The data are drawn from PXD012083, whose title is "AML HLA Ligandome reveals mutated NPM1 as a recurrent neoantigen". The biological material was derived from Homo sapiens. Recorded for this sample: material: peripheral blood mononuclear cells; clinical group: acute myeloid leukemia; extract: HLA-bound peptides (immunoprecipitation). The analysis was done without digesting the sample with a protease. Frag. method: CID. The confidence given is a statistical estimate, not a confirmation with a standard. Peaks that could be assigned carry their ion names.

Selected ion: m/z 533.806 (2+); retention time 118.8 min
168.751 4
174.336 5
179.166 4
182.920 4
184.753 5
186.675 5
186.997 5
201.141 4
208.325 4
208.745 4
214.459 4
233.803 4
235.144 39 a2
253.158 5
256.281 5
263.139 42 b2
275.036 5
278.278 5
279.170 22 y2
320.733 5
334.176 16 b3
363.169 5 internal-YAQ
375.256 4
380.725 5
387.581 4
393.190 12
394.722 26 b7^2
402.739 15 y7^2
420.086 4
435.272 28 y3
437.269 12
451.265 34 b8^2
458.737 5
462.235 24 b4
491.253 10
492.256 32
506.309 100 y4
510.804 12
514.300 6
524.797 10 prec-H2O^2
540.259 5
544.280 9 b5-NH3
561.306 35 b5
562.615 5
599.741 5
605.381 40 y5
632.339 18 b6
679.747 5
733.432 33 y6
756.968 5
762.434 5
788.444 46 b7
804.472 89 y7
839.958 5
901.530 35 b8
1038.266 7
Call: VYAQVARLF, probability 0.99
Modifications: none
Theoretical neutral mass: 1065.5971 Da
Cleavages seen: 7 of 8
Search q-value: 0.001
Protein: Paired amphipathic helix protein Sin3a (SIN3A, Q96ST3)
Organism: Homo sapiens
Measured neutral mass: 1065.597 Da
Residues whose order the peaks leave open: V1-Y2